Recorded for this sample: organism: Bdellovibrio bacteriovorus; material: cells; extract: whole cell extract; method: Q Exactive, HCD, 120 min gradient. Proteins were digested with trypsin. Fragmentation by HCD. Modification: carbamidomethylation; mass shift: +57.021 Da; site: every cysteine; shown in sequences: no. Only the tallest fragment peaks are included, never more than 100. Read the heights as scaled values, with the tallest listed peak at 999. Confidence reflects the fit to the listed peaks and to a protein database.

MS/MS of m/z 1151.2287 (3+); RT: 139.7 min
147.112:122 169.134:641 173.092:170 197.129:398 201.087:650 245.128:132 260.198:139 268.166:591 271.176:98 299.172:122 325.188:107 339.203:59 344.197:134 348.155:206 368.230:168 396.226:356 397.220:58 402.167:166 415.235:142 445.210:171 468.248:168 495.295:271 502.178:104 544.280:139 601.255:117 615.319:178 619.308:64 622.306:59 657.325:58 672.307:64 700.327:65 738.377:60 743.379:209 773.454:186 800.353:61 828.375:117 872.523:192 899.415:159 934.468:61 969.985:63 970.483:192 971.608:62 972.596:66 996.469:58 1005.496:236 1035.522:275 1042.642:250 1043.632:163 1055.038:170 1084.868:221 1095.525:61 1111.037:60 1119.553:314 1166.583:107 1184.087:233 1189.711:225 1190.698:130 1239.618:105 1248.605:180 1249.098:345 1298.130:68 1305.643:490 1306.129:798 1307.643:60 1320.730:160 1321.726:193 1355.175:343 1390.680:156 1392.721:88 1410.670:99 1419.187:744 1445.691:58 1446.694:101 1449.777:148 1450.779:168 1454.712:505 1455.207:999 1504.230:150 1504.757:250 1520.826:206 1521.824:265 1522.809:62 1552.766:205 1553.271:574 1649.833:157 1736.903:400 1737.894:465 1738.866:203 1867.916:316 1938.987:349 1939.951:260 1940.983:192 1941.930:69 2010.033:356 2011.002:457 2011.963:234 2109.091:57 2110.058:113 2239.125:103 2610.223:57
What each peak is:
- 147.11: y1+
- 260.20: y2+
- 773.45: y6+
- 872.52: y7+
- 1042.64: y9+
- 1189.71: y10+
- 1320.73: y11+
- 1449.78: y12+
- 1520.83: y13+
- 1649.83: y14+
- 1736.90: y15+
- 1867.92: y16+
- 934.47: y16++
- 1938.99: y17+
- 969.99: y17++
- 2010.03: y18+
- 1005.50: y18++
- 2109.09: y19+
- 1055.04: y19++
- 1119.55: y20++
- 1184.09: y21++
- 1248.61: y22++
- 2610.22: y23+
- 1305.64: y23++
- 1355.18: y24++
- 1390.68: y25++
- 1419.19: y26++
- 1454.71: y27++
- 1504.23: y28++
- 1552.77: y29++
- 1035.52: y29+++
- 201.09: b2+
- 348.16: b3+
- 445.21: b4+
- 544.28: b5+
- 615.32: b6+
- 743.38: b8+
- 1111.04: y20-NH3++
- 1239.62: y22-H2O++
- 1410.67: y26-NH3++
- 1445.69: y27-H2O++
- 173.09: a2+
- 169.13: internal PV-CO
- 197.13: internal PV
- 245.13: internal FP
- 268.17: internal PVA
- 299.17: internal VAGA
- 325.19: internal PVAG
- 344.20: internal FPV
- 396.23: internal PVAGA
- 415.24: internal FPVA
- 495.30: internal PVAGAV
- 502.18: internal NEEE
- 1249.10: y22++ isotope
- 1321.73: y11+ isotope
- 1450.78: y12+ isotope
- 1455.21: y27++ isotope
- 1521.82: y13+ isotope
- 1553.27: y29++ isotope
- 1737.89: y15+ isotope
Best candidate: AEFPVAGAVNEEEVAAMSEAEMFAVVREEVLK (99%)
Modifications: none
Mass error: -1.3 ppm
Explained intensity: 73%
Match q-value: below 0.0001